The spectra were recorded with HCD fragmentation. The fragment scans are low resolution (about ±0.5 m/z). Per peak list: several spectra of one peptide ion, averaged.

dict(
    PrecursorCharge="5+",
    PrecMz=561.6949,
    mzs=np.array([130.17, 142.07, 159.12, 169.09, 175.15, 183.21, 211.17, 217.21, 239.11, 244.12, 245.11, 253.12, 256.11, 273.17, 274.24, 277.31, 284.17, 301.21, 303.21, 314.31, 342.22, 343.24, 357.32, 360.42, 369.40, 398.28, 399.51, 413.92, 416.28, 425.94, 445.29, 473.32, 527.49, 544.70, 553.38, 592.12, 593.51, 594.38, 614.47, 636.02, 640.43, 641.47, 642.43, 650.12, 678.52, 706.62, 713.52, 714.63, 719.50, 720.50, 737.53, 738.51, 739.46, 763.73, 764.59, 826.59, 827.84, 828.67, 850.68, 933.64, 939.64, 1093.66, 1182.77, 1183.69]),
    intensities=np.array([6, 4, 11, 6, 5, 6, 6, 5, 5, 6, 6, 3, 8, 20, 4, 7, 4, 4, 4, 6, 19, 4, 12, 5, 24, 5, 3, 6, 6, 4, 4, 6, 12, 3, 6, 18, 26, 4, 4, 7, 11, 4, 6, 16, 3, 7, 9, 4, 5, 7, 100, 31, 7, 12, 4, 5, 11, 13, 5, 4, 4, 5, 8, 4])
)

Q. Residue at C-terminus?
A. R, arginine.

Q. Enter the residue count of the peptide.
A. 23 residues.

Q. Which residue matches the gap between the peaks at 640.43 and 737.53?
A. Observed 97.10, residue mass 97.05, matched to proline (P).

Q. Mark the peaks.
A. 737.53 -> y6; 738.51 -> y6+i; 369.40 -> y6^2; 273.17 -> a2; 159.12 -> imm(W); 640.43 -> y5; 720.50 -> y6-NH3; 642.43 -> b5; 416.28 -> y3; 553.38 -> y4; 719.50 -> y6-H2O; 175.15 -> y1; 1093.66 -> y9; 850.68 -> y7; 398.28 -> b3; 284.17 -> b2-NH3; 301.21 -> b2; 303.21 -> y2; 641.47 -> y5+i

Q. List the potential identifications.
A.
#1 NWPPFMPLIHHDIINEIPSHLQR, probability 0.99